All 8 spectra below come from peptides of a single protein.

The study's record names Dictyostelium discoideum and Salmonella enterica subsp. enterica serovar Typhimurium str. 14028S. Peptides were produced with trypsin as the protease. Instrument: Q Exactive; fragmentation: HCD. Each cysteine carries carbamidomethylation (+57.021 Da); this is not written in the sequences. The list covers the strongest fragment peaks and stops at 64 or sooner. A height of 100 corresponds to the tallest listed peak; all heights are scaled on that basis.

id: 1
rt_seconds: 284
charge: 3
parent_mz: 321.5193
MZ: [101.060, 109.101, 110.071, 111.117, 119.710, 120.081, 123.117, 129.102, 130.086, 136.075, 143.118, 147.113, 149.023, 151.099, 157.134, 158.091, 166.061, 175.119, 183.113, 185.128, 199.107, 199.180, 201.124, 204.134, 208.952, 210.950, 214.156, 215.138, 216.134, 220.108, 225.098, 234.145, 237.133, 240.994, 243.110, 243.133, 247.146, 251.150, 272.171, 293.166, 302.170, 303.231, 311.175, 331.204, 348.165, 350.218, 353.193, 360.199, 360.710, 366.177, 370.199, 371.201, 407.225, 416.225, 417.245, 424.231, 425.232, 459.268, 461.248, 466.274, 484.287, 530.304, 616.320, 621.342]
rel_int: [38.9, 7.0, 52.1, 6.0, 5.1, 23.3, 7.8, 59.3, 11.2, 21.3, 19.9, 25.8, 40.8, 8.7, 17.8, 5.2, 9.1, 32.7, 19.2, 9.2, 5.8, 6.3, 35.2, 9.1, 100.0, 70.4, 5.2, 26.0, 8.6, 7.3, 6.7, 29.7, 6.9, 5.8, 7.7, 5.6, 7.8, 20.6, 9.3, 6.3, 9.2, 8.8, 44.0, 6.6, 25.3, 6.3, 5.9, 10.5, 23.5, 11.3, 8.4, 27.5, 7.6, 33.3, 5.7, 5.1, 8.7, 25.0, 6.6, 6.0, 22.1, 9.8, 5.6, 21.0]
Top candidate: LEVHLHSK
Conf.: very high
Fragment matches: 110.071 imm H; 129.102 y1-H2O; 130.086 y1-NH3; 147.113 y1; 215.138 a2; 216.134 y2-H2O; 234.145 y2; 243.133 b2; 302.170 y5-H2O++; 311.175 y5++; 348.165 int. EVH-H2O; 350.218 int. VHL; 353.193 y3-H2O; 360.710 y6++; 366.177 int. EVH; 371.201 y3; 416.225 y7-H2O++; 425.232 y7++; 461.248 b4-H2O; 466.274 y4-H2O; 484.287 y4; 621.342 y5

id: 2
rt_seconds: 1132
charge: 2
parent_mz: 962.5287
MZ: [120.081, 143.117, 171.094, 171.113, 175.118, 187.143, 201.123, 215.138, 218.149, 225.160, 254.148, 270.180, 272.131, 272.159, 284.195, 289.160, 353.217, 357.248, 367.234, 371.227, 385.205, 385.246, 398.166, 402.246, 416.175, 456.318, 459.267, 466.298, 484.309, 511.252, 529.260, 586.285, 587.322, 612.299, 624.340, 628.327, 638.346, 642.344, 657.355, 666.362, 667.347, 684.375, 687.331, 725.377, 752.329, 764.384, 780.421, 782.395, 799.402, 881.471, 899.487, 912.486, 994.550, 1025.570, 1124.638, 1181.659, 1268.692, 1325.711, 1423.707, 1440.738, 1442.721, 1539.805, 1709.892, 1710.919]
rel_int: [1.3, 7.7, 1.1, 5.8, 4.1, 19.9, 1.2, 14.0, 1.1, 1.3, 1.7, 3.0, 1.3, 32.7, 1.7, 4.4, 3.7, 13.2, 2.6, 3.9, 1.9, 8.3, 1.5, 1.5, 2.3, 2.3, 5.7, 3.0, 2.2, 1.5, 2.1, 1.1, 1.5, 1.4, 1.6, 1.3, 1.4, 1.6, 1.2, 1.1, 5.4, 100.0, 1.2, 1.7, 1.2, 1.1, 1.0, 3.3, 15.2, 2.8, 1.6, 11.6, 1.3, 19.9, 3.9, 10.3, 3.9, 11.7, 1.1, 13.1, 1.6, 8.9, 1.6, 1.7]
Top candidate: TIGIVDGSGVLLDPQGLNR
Conf.: very high
Fragment matches: 143.117 int. IG-CO; 171.113 int. IG; 175.118 y1; 187.143 a2; 215.138 b2; 254.148 b3-H2O; 270.180 int. GIV; 272.131 y2-NH3; 272.159 b3; 284.195 int. IGI; 289.160 y2; 357.248 a4; 367.234 b4-H2O; 385.205 int. GIVD; 385.246 b4; 398.166 int. DPQG; 402.246 y3; 456.318 a5; 459.267 y4; 466.298 b5-H2O; 484.309 b5; 587.322 y5; 638.346 b7-H2O; 667.347 y6-NH3; 684.375 y6; 725.377 b8-H2O; 782.395 b9-H2O; 799.402 y7; 881.471 b10-H2O; 899.487 b10; 912.486 y8; 994.550 b11-H2O; 1025.570 y9; 1124.638 y10; 1181.659 y11; 1268.692 y12; 1325.711 y13; 1423.707 y14-NH3; 1440.738 y14; 1539.805 y15

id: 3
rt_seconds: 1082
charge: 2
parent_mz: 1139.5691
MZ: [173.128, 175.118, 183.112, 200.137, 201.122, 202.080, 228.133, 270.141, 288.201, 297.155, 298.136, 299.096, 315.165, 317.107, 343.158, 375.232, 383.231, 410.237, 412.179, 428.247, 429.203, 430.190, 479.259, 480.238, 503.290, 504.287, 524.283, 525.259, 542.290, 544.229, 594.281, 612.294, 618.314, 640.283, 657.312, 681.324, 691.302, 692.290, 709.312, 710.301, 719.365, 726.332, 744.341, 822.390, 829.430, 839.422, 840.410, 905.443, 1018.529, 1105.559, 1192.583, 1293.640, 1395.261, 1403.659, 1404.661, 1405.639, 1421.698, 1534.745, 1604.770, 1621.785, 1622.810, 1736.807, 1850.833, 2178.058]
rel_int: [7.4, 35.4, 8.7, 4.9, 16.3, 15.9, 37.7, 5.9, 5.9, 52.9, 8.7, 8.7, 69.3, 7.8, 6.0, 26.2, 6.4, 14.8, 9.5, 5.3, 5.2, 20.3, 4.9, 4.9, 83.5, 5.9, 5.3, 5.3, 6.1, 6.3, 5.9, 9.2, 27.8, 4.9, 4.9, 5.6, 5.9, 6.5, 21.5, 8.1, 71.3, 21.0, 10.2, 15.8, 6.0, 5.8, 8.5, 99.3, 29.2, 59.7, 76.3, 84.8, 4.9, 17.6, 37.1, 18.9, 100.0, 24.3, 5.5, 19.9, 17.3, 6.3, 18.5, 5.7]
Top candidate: INSLNDSIQTSSLWTDQSLR
Conf.: very high
Fragment matches: 173.128 int. SL-CO; 175.118 y1; 183.112 int. SL-H2O; 200.137 a2; 201.122 int. SL; 202.080 int. NS; 228.133 b2; 288.201 y2; 297.155 b3-H2O; 298.136 b3-NH3; 299.096 int. NDS-H2O; 315.165 b3; 317.107 int. NDS; 343.158 int. LND; 375.232 y3; 410.237 b4-H2O; 428.247 b4; 430.190 int. SLND; 503.290 y4; 524.283 b5-H2O; 525.259 b5-NH3; 542.290 b5; 618.314 y5; 640.283 b6-NH3; 657.312 b6; 719.365 y6; 726.332 b7-H2O; 744.341 b7; 839.422 b8-H2O; 840.410 b8-NH3; 905.443 y7; 1018.529 y8; 1105.559 y9; 1192.583 y10; 1293.640 y11; 1404.661 y12-NH3; 1421.698 y12; 1604.770 y14-NH3

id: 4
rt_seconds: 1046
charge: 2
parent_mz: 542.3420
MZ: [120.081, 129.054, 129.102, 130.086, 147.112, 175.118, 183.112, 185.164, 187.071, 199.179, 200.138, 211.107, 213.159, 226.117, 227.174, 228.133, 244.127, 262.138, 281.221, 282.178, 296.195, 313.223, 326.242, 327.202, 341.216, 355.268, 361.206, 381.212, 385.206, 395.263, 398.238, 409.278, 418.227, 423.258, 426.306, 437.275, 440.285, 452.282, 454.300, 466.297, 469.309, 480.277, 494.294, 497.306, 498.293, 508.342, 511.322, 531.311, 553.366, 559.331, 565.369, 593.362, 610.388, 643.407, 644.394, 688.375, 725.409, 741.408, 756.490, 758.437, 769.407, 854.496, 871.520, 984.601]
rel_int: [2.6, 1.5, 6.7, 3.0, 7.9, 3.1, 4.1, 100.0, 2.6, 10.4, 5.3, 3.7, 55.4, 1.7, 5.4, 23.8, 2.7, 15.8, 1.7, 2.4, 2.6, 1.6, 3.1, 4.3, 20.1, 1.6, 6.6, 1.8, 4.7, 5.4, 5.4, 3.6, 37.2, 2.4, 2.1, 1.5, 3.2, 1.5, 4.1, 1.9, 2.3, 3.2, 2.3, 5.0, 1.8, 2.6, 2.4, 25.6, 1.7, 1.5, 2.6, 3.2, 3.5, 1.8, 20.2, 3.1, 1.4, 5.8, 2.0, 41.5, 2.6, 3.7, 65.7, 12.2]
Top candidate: VLLNLLGVDK
Conf.: very high
Fragment matches: 129.102 y1-H2O; 130.086 y1-NH3; 147.112 y1; 185.164 a2; 199.179 int. LL-CO; 200.138 int. LN-CO; 213.159 b2; 227.174 int. LL; 228.133 int. LN; 244.127 y2-H2O; 262.138 y2; 326.242 b3; 341.216 int. LLN; 361.206 y3; 385.206 int. LGVD; 398.238 int. NLLG; 418.227 y4; 423.258 b4-NH3; 440.285 b4; 454.300 int. LLNL; 531.311 y5; 553.366 b5; 644.394 y6; 741.408 y7-NH3; 758.437 y7; 854.496 y8-NH3; 871.520 y8; 984.601 y9

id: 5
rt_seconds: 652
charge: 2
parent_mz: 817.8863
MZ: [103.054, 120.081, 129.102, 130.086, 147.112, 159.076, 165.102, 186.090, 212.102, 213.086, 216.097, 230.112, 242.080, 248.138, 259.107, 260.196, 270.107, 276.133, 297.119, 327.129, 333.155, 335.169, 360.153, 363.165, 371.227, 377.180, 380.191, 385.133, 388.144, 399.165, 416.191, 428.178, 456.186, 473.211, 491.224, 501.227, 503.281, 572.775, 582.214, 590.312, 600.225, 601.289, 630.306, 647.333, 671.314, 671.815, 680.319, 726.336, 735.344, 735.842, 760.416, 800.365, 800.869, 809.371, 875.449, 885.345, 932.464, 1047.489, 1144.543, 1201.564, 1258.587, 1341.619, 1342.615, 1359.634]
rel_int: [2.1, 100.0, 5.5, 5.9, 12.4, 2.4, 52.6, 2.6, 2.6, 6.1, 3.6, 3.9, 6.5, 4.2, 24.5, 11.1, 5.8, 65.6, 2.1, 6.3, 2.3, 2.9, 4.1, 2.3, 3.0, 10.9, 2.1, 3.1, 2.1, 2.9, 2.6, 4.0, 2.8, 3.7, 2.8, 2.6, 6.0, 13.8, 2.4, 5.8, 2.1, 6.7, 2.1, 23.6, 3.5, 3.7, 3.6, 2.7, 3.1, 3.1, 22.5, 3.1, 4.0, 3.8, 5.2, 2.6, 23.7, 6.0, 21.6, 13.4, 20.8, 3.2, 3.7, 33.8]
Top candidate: FQTGGPDGDLGSNEIK
Conf.: very high
Fragment matches: 120.081 imm F; 129.102 y1-H2O; 130.086 y1-NH3; 147.112 y1; 159.076 int. TG; 212.102 int. GGP; 213.086 int. PD; 216.097 int. TGG; 230.112 int. QT; 248.138 a2; 259.107 b2-NH3; 260.196 y2; 270.107 int. GPD; 276.133 b2; 327.129 int. GGPD; 360.153 b3-NH3; 371.227 y3-H2O; 377.180 b3; 385.133 int. PDGD; 388.144 int. GSNE; 416.191 b4-H2O; 473.211 b5-H2O; 491.224 b5; 503.281 y4; 572.775 y11++; 590.312 y5; 601.289 y12++; 630.306 y6-NH3; 647.333 y6; 671.314 y14-H2O++; 671.815 y14-H2O++ isotope; 680.319 y14++; 735.344 y15-H2O++; 735.842 y15-NH3++; 760.416 y7; 809.371 parent-NH3++; 875.449 y8; 932.464 y9; 1047.489 y10; 1144.543 y11; 1201.564 y12; 1258.587 y13; 1341.619 y14-H2O; 1342.615 y14-NH3; 1359.634 y14

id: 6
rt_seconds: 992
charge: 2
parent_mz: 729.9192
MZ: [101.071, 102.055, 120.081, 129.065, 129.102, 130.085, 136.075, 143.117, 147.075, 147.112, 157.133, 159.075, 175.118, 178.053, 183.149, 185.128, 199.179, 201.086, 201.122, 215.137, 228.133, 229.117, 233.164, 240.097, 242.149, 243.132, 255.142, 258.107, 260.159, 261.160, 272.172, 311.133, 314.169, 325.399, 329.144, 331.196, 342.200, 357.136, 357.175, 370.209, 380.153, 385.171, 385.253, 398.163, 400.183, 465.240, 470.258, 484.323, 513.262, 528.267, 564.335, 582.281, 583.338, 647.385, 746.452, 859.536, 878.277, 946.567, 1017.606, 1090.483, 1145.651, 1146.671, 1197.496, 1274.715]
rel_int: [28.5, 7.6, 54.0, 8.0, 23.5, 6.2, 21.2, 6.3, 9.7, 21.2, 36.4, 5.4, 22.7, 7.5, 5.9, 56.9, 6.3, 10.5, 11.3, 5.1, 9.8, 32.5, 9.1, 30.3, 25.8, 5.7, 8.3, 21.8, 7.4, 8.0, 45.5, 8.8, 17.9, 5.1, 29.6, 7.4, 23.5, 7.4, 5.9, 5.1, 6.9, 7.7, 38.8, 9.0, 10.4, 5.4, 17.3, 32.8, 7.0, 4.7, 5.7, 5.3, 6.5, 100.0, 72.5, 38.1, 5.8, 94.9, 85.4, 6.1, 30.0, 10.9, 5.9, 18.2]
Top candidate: IAEQASLVYVLPR
Conf.: very high
Fragment matches: 101.071 imm Q; 102.055 imm E; 136.075 imm Y; 157.133 a2; 159.075 int. AS; 175.118 y1; 185.128 b2; 201.086 int. AE; 201.122 int. SL; 240.097 int. EQ-H2O; 255.142 y2-NH3; 258.107 int. EQ; 272.172 y2; 311.133 int. AEQ-H2O; 314.169 b3; 329.144 int. AEQ; 385.253 y3; 400.183 int. AEQA; 484.323 y4; 513.262 b5; 564.335 y10-H2O++; 582.281 b6-H2O; 647.385 y5; 746.452 y6; 859.536 y7; 946.567 y8; 1017.606 y9; 1145.651 y10; 1274.715 y11

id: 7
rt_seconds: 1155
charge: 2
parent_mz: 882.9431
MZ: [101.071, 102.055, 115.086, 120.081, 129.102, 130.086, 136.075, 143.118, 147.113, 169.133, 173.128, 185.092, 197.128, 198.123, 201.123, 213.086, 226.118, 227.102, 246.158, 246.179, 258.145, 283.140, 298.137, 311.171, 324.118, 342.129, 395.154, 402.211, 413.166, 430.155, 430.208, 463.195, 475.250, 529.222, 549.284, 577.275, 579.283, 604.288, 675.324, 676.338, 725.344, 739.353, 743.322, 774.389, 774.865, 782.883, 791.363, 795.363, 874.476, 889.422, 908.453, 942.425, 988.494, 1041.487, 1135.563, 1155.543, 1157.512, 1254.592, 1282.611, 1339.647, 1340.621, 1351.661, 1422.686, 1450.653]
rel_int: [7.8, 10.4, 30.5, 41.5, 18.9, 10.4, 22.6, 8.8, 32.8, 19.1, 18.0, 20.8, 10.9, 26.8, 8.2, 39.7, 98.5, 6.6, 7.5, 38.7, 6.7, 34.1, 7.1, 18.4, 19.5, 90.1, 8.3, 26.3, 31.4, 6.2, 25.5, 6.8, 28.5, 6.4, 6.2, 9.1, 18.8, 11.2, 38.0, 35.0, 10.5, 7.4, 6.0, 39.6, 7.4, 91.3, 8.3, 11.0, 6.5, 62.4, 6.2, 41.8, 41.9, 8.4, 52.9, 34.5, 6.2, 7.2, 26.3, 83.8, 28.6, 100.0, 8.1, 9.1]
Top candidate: LSPQGFFVDVAENDVK
Conf.: very high
Fragment matches: 101.071 imm Q; 102.055 imm E; 120.081 imm F; 129.102 y1-H2O; 130.086 y1-NH3; 147.113 y1; 173.128 a2; 201.123 b2; 246.179 y2; 283.140 int. PQG; 430.155 int. AEND; 430.208 int. PQGF; 475.250 y4; 577.275 int. PQGFF; 604.288 y5; 675.324 y6; 676.338 int. PQGFFV; 725.344 y13-H2O++; 774.389 y7; 782.883 y14++; 889.422 y8; 988.494 y9; 1135.563 y10; 1282.611 y11; 1339.647 y12

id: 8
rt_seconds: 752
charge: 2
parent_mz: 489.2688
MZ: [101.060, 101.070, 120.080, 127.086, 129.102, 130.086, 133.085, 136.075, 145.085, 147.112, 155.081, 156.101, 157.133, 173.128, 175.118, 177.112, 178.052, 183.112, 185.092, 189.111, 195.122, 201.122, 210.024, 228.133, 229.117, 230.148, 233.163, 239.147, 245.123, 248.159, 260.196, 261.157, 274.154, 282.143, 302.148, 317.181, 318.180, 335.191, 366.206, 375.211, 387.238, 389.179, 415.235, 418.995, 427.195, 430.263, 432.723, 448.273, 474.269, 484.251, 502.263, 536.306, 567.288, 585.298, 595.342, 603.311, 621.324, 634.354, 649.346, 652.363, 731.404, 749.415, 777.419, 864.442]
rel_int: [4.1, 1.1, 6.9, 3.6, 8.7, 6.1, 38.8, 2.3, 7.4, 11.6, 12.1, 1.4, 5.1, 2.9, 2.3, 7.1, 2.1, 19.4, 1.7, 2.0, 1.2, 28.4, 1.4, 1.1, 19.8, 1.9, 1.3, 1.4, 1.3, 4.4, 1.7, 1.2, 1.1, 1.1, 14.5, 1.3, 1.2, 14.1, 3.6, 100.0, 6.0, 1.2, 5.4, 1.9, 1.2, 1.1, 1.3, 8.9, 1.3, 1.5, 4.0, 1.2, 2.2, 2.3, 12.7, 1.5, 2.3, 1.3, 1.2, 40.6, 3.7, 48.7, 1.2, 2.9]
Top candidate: LDPGFLSTK
Conf.: very high
Fragment matches: 120.080 imm F; 127.086 int. PG-CO; 129.102 y1-H2O; 130.086 y1-NH3; 147.112 y1; 155.081 int. PG; 201.122 a2; 229.117 b2; 230.148 y2-H2O; 233.163 int. FL-CO; 248.159 y2; 261.157 int. FL; 302.148 int. PGF; 317.181 y3-H2O; 318.180 int. GFL; 335.191 y3; 366.206 y7-H2O++; 375.211 y7++; 415.235 int. PGFL; 430.263 y4-H2O; 432.723 y8++; 448.273 y4; 502.263 int. PGFLS; 595.342 y5; 603.311 int. PGFLST; 634.354 y6-H2O; 652.363 y6; 731.404 y7-H2O; 749.415 y7; 864.442 y8

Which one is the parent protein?
Glutamate dehydrogenase 2 (glud2, Q54VI3, Dictyostelium discoideum).

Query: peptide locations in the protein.
LEVHLHSK (107-114), IAEQASLVYVLPR (344-356), LDPGFLSTK (514-522), FQTGGPDGDLGSNEIK (714-729), TIGIVDGSGVLLDPQGLNR (735-753), LSPQGFFVDVAENDVK (774-789), INSLNDSIQTSSLWTDQSLR (958-977), VLLNLLGVDK (988-997).

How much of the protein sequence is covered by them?
111 of its 1042 residues (11%).